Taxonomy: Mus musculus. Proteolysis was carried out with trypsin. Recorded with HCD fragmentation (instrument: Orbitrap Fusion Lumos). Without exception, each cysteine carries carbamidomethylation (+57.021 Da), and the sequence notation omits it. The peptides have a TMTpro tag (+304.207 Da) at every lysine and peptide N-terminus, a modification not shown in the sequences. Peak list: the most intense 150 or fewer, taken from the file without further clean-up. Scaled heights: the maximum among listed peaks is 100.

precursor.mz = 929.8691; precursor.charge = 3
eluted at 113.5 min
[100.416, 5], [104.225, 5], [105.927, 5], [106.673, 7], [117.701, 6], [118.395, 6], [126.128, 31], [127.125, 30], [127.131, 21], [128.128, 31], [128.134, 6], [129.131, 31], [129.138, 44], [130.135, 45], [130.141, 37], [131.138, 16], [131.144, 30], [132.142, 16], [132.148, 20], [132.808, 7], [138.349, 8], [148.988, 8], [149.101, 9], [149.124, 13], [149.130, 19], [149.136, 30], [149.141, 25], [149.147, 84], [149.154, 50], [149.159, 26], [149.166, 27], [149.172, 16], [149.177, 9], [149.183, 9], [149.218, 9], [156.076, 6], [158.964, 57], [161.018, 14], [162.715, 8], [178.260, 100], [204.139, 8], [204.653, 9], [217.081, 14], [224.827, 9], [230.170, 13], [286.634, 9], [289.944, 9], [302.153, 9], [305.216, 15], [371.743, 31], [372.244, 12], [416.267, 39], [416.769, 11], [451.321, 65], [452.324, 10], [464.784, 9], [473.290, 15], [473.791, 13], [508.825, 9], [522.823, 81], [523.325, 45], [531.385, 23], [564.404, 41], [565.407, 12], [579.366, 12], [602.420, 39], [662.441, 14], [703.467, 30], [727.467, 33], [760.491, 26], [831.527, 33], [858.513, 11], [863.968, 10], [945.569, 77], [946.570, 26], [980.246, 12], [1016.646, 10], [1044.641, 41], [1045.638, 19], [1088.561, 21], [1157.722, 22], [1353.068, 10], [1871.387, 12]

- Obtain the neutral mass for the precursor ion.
  Applying (m/z − 1.00728) × 3 yields 2786.585 Da.

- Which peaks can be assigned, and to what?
  * 451.321 = y1
* 564.404 = y2
* 727.467 = y3
* 858.513 = y4
* 1088.561 = y6
* 531.385 = b2
* 602.420 = b3
* 703.467 = b4
* 760.491 = b5
* 831.527 = b6
* 945.569 = b7
* 1044.641 = b8
* 1157.722 = b9
* 863.968 = y13-NH3²⁺
* 1016.646 = a8
* 305.216 = intact tag
* 126.128 = reporter
* 127.125 = reporter
* 127.131 = reporter
* 128.128 = reporter
* 128.134 = reporter
* 129.131 = reporter
* 129.138 = reporter
* 130.135 = reporter
* 130.141 = reporter
* 131.138 = reporter
* 131.144 = reporter
* 132.142 = reporter
* 132.148 = reporter
* 452.324 = y1 13C
* 565.407 = y2 13C
* 946.570 = b7 13C
* 1045.638 = b8 13C

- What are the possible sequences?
  ILATGANVILTTGGIDDMYLK [almost certain]

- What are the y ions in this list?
  y1, y2, y3, y4 and y6.